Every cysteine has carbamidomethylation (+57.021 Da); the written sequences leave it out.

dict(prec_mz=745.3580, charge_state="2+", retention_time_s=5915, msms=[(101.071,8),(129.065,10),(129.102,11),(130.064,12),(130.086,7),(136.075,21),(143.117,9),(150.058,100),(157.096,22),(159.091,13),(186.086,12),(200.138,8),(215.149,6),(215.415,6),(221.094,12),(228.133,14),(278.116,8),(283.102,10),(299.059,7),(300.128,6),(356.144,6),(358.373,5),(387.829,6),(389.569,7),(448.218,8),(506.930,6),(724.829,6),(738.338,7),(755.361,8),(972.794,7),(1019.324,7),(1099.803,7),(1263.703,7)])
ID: GQNIDQVTWAVGAM, probability 99%
Elemental formula: C64H100N18O21S
Error: -1.1 ppm
Termini: one end was not made by the enzyme
Residues whose order the peaks leave open: G1-Q2, I4-V7, T8-W9, A10-V11
What each peak is:
- imm Q, 101.07
- internal-GA, 129.07
- internal-VG-CO, 129.10
- y1, 150.06
- internal-VG, 157.10
- imm W, 159.09
- b2, 186.09
- internal-NI-CO, 200.14
- y2, 221.09
- internal-NI, 228.13
- y3, 278.12
- b3-NH3, 283.10
- b3, 300.13
- y5, 448.22
- b7-NH3, 738.34
- b7, 755.36

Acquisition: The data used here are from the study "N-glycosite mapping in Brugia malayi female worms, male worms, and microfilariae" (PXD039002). Sample source (organism): Brugia malayi. Worm lysis in SDS/DTT, FASP trypsin digestion, optional Fbs1-GYR N-glycopeptide enrichment, PNGase F deglycosylation in 18O water; nanoLC C18 (Aurora 25 cm) 180 min gradient, Q Exactive, top-10 stepped-energy HCD, technical triplicates. Conditions of this sample: material: whole worms; time: adult female; treatment: PNGase F deglycosylation in 18O water; extract: total tryptic peptides (no enrichment). Digestion: trypsin. Setup: Q Exactive, HCD.